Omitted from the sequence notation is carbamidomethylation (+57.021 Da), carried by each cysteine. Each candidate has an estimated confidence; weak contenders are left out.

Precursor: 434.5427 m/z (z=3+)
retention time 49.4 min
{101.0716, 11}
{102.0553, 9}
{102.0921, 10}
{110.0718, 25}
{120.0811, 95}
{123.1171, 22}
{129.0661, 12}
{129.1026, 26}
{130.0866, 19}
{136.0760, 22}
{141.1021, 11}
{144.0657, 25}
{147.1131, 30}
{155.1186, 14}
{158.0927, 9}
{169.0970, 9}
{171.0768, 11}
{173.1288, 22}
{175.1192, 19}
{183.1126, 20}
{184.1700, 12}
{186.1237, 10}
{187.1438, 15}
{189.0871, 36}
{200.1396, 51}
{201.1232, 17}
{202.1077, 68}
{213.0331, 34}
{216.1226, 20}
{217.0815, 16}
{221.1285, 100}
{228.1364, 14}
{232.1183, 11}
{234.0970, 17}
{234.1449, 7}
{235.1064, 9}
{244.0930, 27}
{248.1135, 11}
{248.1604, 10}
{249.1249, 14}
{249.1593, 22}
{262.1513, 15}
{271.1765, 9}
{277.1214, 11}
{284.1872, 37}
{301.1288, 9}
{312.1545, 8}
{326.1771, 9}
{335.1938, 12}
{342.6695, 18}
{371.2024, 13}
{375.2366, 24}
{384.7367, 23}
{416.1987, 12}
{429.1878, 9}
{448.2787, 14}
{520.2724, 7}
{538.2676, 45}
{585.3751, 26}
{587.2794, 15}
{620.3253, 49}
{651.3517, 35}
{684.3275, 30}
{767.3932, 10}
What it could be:
1) NLAGDFPSEHSK - 0.99
Modified residues: none
Chemical formula: C56H84N16O20
Mass error: +1.1 ppm
Explained intensity: 29%
Bond coverage: 7 of 11
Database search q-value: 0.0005
Neutral mass: 1300.606 Da
Interpreted peaks:
- 120.0811: immonium F
- 200.1396: a2
- 684.3275: y6
- 147.1131: y1
- 244.0930: internal AGD
- 129.1026: y1-H2O
- 110.0718: immonium H
- 130.0866: y1-NH3
- 342.6695: y6^2
- 587.2794: y5
- 228.1364: b2
- 371.2024: y3
- 416.1987: y7^2
- 271.1765: a3
- 102.0553: immonium E
- 234.1449: y2

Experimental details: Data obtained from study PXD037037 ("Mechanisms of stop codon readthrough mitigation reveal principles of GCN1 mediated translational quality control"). Organisms in this study: Caenorhabditis elegans and Homo sapiens. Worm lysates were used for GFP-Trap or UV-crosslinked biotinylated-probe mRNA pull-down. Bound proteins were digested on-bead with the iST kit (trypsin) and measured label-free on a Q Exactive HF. The proteins underwent trypsin digestion. The mass spectrometer used was Q Exactive HF, with HCD as the fragmentation method.